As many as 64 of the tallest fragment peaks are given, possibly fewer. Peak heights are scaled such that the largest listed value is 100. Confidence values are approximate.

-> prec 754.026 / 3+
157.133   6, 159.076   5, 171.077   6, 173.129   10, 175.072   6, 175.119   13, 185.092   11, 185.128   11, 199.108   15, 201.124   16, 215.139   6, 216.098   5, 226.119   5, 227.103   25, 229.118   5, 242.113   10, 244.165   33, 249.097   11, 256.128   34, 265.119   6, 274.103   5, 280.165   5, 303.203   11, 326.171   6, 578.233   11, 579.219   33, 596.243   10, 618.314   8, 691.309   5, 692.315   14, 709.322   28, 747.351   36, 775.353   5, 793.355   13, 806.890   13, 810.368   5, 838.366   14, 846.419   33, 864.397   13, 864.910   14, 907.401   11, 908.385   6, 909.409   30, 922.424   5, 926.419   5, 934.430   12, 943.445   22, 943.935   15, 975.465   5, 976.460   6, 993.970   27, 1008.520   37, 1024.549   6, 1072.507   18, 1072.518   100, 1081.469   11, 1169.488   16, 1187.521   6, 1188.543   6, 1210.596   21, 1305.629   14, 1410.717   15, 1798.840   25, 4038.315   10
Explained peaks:
ion	m/z
y3 +GVK	303.203
y11	1210.596
y13 +SL	1410.717
y15^2 +SD	806.890
y16^2 +D	864.397
y17 +A	1798.840
y18^2 +S	943.445
y19^2 +T	993.970
b2 +SS	175.072
y18-H2O^2	934.430
b3-H2O	256.128
internal-SAD	274.103
Match: SSVTSADSDSLSDYRDGLTGVK - 0.90
Modifications: none | Calculated mass: 2259.0503 Da | Explained intensity: 21% | Bond coverage: 9 of 21 | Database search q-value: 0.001 | Residues whose order the peaks leave open: S8-D9, S10-L11, S12-T19, G20-K22

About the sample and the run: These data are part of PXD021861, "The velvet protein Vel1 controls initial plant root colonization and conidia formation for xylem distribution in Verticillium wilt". Organism of origin: Verticillium dahliae JR2. Sample details: strain: JR2; material: mycelium; medium: potato dextrose medium; time: 72 h growth; extract: GFP-Trap affinity pull-down. Digested with trypsin. Instrument for these spectra: Q Exactive HF. Note that fragments of known charge are reported as if singly charged.